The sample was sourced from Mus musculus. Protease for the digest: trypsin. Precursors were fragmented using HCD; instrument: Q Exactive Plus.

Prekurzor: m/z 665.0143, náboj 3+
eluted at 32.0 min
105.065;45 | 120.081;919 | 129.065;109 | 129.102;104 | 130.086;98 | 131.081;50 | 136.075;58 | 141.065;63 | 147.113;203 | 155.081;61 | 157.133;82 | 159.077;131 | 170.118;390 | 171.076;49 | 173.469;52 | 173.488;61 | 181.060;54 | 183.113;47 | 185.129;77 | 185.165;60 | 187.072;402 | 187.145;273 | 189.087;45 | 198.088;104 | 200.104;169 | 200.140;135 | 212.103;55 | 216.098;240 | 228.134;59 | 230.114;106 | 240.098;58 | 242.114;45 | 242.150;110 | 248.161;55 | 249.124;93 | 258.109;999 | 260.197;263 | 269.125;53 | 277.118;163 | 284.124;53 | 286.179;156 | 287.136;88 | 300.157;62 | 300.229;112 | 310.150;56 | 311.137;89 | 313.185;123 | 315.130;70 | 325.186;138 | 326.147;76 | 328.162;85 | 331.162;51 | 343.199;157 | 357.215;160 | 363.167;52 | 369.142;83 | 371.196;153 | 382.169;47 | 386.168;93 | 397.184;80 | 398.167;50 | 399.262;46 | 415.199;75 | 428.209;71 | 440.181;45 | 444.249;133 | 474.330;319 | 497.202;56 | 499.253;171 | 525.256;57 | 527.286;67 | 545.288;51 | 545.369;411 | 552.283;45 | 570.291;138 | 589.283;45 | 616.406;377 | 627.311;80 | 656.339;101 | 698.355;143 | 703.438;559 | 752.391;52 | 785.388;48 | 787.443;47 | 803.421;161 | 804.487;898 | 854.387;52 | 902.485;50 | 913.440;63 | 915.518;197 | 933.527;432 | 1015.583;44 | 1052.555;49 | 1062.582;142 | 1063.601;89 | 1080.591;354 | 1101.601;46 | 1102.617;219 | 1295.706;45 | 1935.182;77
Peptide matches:
#1 ADALQAGASQFETSAAK[+86.0368]LK	fairly confident, 90%
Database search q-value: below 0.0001; Measured neutral mass: 1992.021 Da; Residues whose order the peaks leave open: A1-D2
Labelled peaks: 258.109 (b3), 120.081 (imm. F), 804.487 (y7), 703.438 (y6), 933.527 (y8), 545.369 (y4), 187.072 (b2), 616.406 (y5), 1080.591 (y9), 474.330 (y3), 260.197 (y2), 216.098 (internal SQ), 147.113 (y1), 915.518 (y8-H2O), 499.253 (b5), 200.104 (internal QA), 277.118 (internal FE), 357.215 (internal AAK[+86.0368]), 343.199 (a4), 286.179 (internal AK[+86.0368]), 371.196 (b4), 698.355 (b8), 1062.582 (y9-H2O), 570.291 (b6), 444.249 (internal SAAK[+86.0368]), 159.077 (a2), 313.185 (internal ALQ), 242.150 (internal LQ), 129.065 (internal AG), 230.114 (a3), 198.088 (internal SQ-H2O), 129.102 (y1-H2O), 130.086 (y1-NH3), 249.124 (internal FE-CO), 287.136 (internal ASQ), 328.162 (internal QAGA), 157.133 (internal AL-CO), 627.311 (b7), 185.129 (internal AL), 913.440 (b10), 300.157 (internal DAL), 240.098 (b3-H2O), 269.125 (internal ASQ-H2O), 363.167 (internal SQF), 331.162 (internal TSAA), 171.076 (internal TS-H2O), 785.388 (b9), 399.262 (internal AK[+86.0368]L), 189.087 (internal TS), 552.283 (b6-H2O)